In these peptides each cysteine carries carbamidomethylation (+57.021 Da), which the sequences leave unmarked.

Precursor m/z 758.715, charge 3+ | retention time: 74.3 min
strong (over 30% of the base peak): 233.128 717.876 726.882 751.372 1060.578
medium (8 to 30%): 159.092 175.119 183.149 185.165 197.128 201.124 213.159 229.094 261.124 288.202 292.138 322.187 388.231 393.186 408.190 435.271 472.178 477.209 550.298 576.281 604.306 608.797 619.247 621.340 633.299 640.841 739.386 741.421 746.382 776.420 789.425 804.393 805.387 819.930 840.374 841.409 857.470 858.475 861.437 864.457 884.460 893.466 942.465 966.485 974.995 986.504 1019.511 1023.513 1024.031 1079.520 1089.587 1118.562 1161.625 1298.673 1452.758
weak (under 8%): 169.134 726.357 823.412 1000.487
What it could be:
  GGNPYFSVPGHTPVIFSEVGGR (prob. 99%)
Chemical formula: C104H152N28O30
Intensity explained: 65%
Neutral mass: 2273.123 Da
Peak assignments:
mz,ion
175.119,y1
388.231,y4
604.306,y6
751.372,y7
864.457,y8
1060.578,y10
1161.625,y11
1298.673,y12
1452.758,y14
726.882,y14++
776.420,y15++
819.930,y16++
893.466,y17++
974.995,y18++
229.094,b3
640.841,y12-H2O++
717.876,y14-H2O++
884.460,y17-H2O++
966.485,y18-NH3++
472.178,b5-NH3
619.247,b6-NH3
169.134,int VP-CO
185.165,int VI-CO
197.128,int VP
213.159,int VI
233.128,int PY-CO
261.124,int PY
292.138,int PGH
393.186,int PGHT
408.190,int PYF

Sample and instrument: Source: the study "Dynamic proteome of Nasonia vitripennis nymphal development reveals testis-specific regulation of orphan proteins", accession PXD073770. Sample organism: Nasonia vitripennis. Digest: trypsin. Spectra were acquired on Q Exactive HF.